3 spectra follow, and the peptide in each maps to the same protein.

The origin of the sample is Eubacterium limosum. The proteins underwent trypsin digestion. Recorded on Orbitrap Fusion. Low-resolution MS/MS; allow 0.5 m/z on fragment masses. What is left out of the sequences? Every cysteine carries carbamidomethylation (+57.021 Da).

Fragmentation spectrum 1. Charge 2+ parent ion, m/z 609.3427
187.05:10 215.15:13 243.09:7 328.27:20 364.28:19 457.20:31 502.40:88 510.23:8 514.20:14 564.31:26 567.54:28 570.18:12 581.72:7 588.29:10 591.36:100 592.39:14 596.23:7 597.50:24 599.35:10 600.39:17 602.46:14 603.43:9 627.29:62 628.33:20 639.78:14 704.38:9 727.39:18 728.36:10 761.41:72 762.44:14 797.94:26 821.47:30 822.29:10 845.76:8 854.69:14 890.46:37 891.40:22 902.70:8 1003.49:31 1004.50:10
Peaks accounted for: 187.05 -> a2; 215.15 -> b2; 243.09 -> y2-NH3; 328.27 -> b3; 457.20 -> b4; 502.40 -> y9²⁺; 514.20 -> b5; 591.36 -> y5; 592.39 -> y5+i; 599.35 -> a6; 600.39 -> precursor-H2O²⁺; 627.29 -> b6; 628.33 -> b6+i; 704.38 -> y6; 761.41 -> y7; 762.44 -> y7+i; 890.46 -> y8; 891.40 -> y8+i; 1003.49 -> y9; 1004.50 -> y9+i
Leading candidate: DVLEGIPYALK
P(correct): 0.99

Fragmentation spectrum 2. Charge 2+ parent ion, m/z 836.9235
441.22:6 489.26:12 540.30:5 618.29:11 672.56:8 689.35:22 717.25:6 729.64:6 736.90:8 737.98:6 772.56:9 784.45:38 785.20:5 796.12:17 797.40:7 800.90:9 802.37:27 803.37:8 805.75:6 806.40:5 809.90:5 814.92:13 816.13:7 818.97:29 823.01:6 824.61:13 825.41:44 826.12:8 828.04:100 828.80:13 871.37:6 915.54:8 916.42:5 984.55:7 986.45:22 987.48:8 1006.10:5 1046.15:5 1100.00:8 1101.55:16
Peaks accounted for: 441.22 -> b4-H2O; 489.26 -> y4; 618.29 -> y5; 672.56 -> y12²⁺; 689.35 -> y6; 736.90 -> y13²⁺; 772.56 -> y14²⁺; 784.45 -> y7-H2O; 802.37 -> y7; 803.37 -> y7+i; 828.04 -> precursor-H2O²⁺; 871.37 -> b8; 915.54 -> y8; 916.42 -> y8+i; 984.55 -> b9; 986.45 -> y9; 987.48 -> y9+i; 1101.55 -> y10
Leading candidate: EAEELDALIAEEGRK
P(correct): 0.99

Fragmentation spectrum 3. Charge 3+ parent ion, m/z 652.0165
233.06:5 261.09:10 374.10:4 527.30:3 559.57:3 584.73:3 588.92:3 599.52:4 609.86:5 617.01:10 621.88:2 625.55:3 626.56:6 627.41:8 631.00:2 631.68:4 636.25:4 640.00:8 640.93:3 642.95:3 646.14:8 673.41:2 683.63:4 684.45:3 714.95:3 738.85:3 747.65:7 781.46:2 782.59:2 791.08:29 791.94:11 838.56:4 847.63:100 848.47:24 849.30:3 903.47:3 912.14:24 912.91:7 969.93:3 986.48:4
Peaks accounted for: 233.06 -> a2; 261.09 -> b2; 374.10 -> b3; 584.73 -> b10²⁺; 673.41 -> y6; 683.63 -> y12²⁺; 747.65 -> y13²⁺; 791.08 -> y14²⁺; 847.63 -> y15²⁺; 912.14 -> y16²⁺
Leading candidate: MELSQLTVHEINGLIEK
P(correct): 0.99

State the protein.
Glutamyl-tRNA(Gln) amidotransferase subunit A (gatA, A0AAC9QVC8).

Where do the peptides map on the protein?
MELSQLTVHEINGLIEK (1-17), EAEELDALIAEEGRK (54-68), DVLEGIPYALK (69-79).

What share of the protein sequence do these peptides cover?
43 of the 487 residues, or 9%.